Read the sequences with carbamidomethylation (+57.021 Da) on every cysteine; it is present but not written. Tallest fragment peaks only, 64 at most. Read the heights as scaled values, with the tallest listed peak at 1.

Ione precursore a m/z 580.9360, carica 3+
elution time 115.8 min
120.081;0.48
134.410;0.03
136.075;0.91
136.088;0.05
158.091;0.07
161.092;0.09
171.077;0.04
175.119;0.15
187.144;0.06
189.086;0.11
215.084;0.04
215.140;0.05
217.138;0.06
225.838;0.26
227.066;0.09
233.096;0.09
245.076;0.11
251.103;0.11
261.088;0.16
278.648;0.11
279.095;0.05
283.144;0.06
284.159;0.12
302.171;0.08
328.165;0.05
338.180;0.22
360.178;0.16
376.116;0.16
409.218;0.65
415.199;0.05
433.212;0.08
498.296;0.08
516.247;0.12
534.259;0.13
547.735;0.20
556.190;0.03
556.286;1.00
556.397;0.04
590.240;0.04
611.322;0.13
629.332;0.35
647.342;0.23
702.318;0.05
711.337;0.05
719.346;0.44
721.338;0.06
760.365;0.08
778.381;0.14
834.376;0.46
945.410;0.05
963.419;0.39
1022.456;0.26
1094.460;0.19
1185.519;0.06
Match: TSLMTIMEDYFAYR - confident, 99%
Formula: C78H117N17O24S2 | Backbone bonds with an ion: 12 of 13 | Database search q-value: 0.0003 | Protein match: SWI/SNF-related matrix-associated actin-dependent regulator of chromatin subfamily A member 4 (SMARCA4, P51532) | Protein positions: 1106-1119 | Organism: Homo sapiens | Observed mass: 1739.786 Da
Peak assignments:
120.081	F immonium
136.075	Y immonium
158.091	y1-NH3
161.092	a2
171.077	b2-H2O
175.119	y1
187.144	int. TI-CO
189.086	b2
215.084	int. MT-H2O
215.140	int. TI
227.066	int. ED-H2O
233.096	int. MT
245.076	int. ED
251.103	int. DY-CO
261.088	int. ME
278.648	y4 2+
279.095	int. DY
284.159	b3-H2O
302.171	b3
338.180	y2
360.178	y5 2+
376.116	int. MED
409.218	y3
415.199	b4-H2O
433.212	b4
516.247	b5-H2O
534.259	b5
547.735	y8 2+
556.286	y4
629.332	b6-H2O
647.342	b6
702.318	y5-NH3
719.346	y5
760.365	b7-H2O
778.381	b7
834.376	y6
945.410	y7-H2O
963.419	y7
1022.456	b9
1094.460	y8
1185.519	b10

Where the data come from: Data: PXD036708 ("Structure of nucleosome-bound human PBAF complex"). The biological material was derived from Homo sapiens. Sample details: strain: Expi293F; material: purified recombinant PBAF complex bound to acetylated nucleosome; treatment: DSS cross-linking with ADP-BeF3. Enzymatic digestion was performed using trypsin. The fragmentation method was HCD, and the measurements were made on Q Exactive.